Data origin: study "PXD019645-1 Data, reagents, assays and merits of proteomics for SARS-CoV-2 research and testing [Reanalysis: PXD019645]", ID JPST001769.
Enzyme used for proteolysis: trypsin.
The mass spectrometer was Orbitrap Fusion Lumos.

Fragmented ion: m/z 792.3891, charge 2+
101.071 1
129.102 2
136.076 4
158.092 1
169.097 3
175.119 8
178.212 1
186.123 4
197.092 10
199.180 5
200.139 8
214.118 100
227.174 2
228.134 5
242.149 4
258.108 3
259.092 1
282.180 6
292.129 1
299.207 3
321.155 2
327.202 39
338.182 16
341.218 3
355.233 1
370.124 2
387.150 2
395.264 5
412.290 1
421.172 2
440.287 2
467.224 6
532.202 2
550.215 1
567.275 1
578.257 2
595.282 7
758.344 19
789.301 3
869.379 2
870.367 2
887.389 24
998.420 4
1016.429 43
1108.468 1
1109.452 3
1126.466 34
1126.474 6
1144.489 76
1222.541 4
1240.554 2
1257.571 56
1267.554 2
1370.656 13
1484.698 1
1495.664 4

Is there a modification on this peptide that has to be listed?
No, none to report.

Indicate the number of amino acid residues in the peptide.
The peptide has 12 residues.

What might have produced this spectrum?
VNIIQEEYQEYR
Assignment confidence: 99%

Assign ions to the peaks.
- 101.071: imm Q
- 136.076: imm Y
- 158.092: y1-NH3
- 175.119: y1
- 186.123: a2
- 197.092: b2-NH3
- 199.180: II-CO internal
- 200.139: NI-CO internal
- 214.118: b2
- 227.174: II internal
- 228.134: NI internal
- 242.149: IQ internal
- 258.108: QE internal
- 259.092: EE internal
- 292.129: YQ internal
- 299.207: a3
- 321.155: y2-NH3
- 327.202: b3
- 338.182: y2
- 341.218: NII internal
- 355.233: IIQ internal
- 387.150: QEE internal
- 412.290: a4
- 421.172: EYQ internal
- 440.287: b4
- 467.224: y3
- 550.215: QEEY internal
- 578.257: y4-NH3
- 595.282: y4
- 758.344: y5
- 869.379: y6-H2O
- 870.367: y6-NH3
- 887.389: y6
- 998.420: y7-H2O
- 1016.429: y7
- 1126.474: y8-H2O
- 1144.489: y8
- 1240.554: y9-NH3
- 1257.571: y9
- 1370.656: y10
- 1484.698: y11

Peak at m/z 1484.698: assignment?
For m/z 1484.698, the assignment is y11: the last 11 residues (NIIQEEYQEYR), charge 1+.

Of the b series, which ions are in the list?
b2, b3 and b4.

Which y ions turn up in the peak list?
y1, y2, y3, y4, y5, y6, y7, y8, y9, y10 and y11.